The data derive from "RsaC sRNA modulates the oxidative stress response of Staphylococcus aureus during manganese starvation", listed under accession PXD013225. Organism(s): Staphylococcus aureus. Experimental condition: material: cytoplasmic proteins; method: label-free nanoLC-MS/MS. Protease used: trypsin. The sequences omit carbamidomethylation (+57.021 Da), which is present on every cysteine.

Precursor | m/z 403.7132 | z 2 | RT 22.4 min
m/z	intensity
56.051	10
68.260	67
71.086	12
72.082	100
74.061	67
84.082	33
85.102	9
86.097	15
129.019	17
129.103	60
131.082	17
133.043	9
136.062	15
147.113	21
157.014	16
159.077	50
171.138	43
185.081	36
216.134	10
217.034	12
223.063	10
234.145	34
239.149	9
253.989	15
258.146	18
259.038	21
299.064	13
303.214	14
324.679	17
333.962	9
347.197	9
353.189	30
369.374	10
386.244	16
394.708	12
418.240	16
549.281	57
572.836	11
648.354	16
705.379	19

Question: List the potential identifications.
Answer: TGVMDRK
Confidence in the match: high, 99%

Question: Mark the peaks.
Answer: {"72.082": "immonium V", "74.061": "a1", "84.082": "immonium K-NH3", "129.103": "y1-H2O", "131.082": "a2", "147.113": "y1", "159.077": "b2", "258.146": "b3", "303.214": "y2", "324.679": "y5++", "353.189": "y6++", "394.708": "parent-H2O++", "418.240": "y3", "549.281": "y4", "648.354": "y5", "705.379": "y6"}